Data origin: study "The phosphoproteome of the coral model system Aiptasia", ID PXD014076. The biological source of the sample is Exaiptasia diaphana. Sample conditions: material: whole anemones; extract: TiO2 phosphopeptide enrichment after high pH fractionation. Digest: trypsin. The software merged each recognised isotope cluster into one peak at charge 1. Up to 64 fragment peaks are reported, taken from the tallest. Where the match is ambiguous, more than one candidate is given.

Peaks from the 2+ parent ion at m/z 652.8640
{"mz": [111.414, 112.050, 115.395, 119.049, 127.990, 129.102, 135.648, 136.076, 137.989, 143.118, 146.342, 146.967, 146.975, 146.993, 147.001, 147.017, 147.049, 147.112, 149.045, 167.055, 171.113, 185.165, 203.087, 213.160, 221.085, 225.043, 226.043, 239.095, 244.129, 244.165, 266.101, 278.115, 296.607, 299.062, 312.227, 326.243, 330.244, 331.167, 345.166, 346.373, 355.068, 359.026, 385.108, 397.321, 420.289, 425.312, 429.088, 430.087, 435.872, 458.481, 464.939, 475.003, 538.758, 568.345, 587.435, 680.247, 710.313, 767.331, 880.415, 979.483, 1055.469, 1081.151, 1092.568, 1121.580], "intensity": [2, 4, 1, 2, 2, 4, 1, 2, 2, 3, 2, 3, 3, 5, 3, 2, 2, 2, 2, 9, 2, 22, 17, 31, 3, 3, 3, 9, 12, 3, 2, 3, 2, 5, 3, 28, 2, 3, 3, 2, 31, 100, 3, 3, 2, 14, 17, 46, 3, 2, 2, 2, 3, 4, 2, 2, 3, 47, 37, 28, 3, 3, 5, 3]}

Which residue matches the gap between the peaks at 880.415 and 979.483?
Observed 99.068, residue mass 99.068, matched to valine (V).

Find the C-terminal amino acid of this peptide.
Lysine [K].

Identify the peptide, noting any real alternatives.
VLIVIGGDNNYK - very high

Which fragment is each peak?
- 147.112: y1
- 710.313: y6
- 767.331: y7
- 880.415: y8
- 979.483: y9
- 1092.568: y10
- 213.160: b2
- 326.243: b3
- 425.312: b4
- 129.102: y1-H2O
- 185.165: a2
- 136.076: Imm-Y